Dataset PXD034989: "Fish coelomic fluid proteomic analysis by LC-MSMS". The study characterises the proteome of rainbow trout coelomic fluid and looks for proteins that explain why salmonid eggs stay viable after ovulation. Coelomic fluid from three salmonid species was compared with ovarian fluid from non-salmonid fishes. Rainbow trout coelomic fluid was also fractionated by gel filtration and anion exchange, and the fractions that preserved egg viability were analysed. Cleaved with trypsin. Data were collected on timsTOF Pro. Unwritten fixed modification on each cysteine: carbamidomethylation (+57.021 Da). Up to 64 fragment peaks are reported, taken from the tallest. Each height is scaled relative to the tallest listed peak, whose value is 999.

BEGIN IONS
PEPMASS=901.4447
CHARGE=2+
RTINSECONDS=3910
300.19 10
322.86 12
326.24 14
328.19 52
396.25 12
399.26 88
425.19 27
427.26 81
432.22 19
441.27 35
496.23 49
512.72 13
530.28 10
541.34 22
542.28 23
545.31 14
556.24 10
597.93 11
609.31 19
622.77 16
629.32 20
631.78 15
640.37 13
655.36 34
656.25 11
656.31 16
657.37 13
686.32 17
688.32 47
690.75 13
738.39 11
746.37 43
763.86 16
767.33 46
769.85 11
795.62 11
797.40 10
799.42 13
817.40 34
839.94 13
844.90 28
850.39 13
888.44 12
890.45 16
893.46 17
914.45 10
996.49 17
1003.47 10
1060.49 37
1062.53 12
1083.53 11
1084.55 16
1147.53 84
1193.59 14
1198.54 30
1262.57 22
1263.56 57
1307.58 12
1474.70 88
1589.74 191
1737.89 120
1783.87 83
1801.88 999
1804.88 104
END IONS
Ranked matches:
  LVDVLDSGDAAHLAMM[Oxidation]K [tentative, 50%]
  LVDVLDSGDAAHLAM[Oxidation]MK [tentative, 50%]
Too few site-determining ions to place the modification firmly.
Marked peaks (top candidate):
| m/z | ion |
|---|---|
| 425.19 | y3 |
| 496.23 | y4 |
| 609.31 | y5 |
| 746.37 | y6 |
| 817.40 | y7 |
| 888.44 | y8 |
| 1003.47 | y9 |
| 1060.49 | y10 |
| 1147.53 | y11 |
| 1262.57 | y12 |
| 631.78 | y12 2+ |
| 688.32 | y13 2+ |
| 1474.70 | y14 |
| 1589.74 | y15 |
| 844.90 | y16 2+ |
| 328.19 | b3 |
| 427.26 | b4 |
| 655.36 | b6 |
| 799.42 | b8 |
| 914.45 | b9 |
| 1193.59 | b12 |
| 545.31 | y5-CH4SO |
| 996.49 | y10-CH4SO |
| 1083.53 | y11-CH4SO |
| 622.77 | y12-H2O 2+ |
| 300.19 | a3 |
| 399.26 | a4 |
| 1801.88 | precursor |